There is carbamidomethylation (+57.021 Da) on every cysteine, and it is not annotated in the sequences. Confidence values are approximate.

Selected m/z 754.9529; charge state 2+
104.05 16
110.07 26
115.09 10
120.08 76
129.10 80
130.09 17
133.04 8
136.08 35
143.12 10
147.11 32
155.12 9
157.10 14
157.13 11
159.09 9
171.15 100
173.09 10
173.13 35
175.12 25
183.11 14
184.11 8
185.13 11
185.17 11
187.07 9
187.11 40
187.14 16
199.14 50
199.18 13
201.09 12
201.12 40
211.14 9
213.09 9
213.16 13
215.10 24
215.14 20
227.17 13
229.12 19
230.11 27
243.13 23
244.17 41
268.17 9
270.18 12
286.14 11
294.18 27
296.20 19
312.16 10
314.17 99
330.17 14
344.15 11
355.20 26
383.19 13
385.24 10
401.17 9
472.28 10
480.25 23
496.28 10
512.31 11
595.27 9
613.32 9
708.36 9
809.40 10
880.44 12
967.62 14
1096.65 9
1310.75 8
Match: VVDVEGIVLIVEPK
Confidence: 0.99
Mods: none
Elemental formula: C70H121N15O21
Precursor mass error: +3.4 ppm
Matched intensity: 39%
Bond coverage: 7 of 13
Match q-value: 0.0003
Order not shown by the fragments: G6-I10, V11-E12
Peak identities: 171.15 -> a2+, 314.17 -> b3+, 129.10 -> y1-H2O+, 199.14 -> b2+, 244.17 -> y2+, 147.11 -> y1+, 355.20 -> y3-H2O+, 130.09 -> y1-NH3+, 967.62 -> y9+, 270.18 -> internal-GIV, 344.15 -> internal-DVE, 286.14 -> internal-VEG, 472.28 -> y4+, 1096.65 -> y10+, 401.17 -> internal-DVEG, 1310.75 -> y12+
Likely interfering peptide: LSIEALATLDGEFK [z=2] - 201.12 -> b2+, 294.18 -> y2+, 480.25 -> y4+, 595.27 -> y5+, 708.36 -> y6+, 809.40 -> y7+, 880.44 -> y8+

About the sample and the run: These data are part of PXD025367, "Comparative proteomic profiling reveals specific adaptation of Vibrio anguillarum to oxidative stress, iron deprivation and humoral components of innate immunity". Derived from Vibrio anguillarum. Proteins were cut into peptides with trypsin. Fragmentation by HCD; spectra measured on Q Exactive.